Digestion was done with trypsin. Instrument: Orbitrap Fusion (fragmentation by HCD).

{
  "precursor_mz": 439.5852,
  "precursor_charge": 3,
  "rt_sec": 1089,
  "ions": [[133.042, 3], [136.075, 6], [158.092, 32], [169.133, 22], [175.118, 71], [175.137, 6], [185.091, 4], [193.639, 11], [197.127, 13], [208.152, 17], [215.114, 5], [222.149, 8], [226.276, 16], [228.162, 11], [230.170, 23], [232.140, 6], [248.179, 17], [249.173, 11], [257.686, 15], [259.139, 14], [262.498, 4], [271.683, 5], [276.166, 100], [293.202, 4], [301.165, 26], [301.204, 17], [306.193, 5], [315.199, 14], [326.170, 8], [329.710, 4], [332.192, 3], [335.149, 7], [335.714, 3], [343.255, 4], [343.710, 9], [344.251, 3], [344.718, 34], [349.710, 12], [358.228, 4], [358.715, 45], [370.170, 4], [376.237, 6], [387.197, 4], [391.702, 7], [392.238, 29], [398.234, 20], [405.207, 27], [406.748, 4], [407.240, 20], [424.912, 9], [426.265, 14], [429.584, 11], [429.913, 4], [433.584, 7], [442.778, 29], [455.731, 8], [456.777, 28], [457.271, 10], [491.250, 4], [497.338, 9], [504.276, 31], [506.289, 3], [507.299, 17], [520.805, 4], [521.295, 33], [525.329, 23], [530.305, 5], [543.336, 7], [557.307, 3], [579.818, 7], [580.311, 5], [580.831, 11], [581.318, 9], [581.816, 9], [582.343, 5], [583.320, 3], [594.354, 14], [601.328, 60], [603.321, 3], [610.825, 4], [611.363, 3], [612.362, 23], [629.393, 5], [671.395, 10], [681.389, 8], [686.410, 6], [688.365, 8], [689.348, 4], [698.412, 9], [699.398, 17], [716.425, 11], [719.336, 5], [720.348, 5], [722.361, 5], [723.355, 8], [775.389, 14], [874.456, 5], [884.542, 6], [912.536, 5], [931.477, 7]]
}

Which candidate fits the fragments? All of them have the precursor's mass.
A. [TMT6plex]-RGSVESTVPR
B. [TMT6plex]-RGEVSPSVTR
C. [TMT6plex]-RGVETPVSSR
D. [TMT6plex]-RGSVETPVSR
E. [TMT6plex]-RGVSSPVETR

[TMT6plex]-RGVSSPVETR, listed as E. Matched b and y ions stand at 8 for A, 8 for B, 8 for C, 8 for D and 21 for E.

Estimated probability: 99%
Peak annotations: {"y1-17": 158.092, "internal PV-28": 169.133, "y1": 175.118, "internal SP": 185.091, "b1^2": 193.639, "internal PV": 197.127, "b2^2": 222.149, "cleaved tag": 230.170, "y2-17": 259.139, "b3^2": 271.683, "y2": 276.166, "y5^2": 301.165, "b4-18^2": 306.193, "b4^2": 315.199, "internal PVE": 326.170, "b5-18^2": 349.710, "b5^2": 358.715, "y3-18": 387.197, "b6-18^2": 398.234, "y3": 405.207, "b6^2": 407.240, "b2-17": 426.265, "prec-18^3": 433.584, "b7^2": 456.777, "y4": 504.276, "b8^2": 521.295, "b3-17": 525.329, "y5-18": 583.320, "y5": 601.328, "b4-17": 612.362, "b4": 629.393, "y6": 688.365, "b5-18": 698.412, "b5-17": 699.398, "b5": 716.425, "y7": 775.389, "y8": 874.456, "a7": 884.542, "b7": 912.536, "y9": 931.477}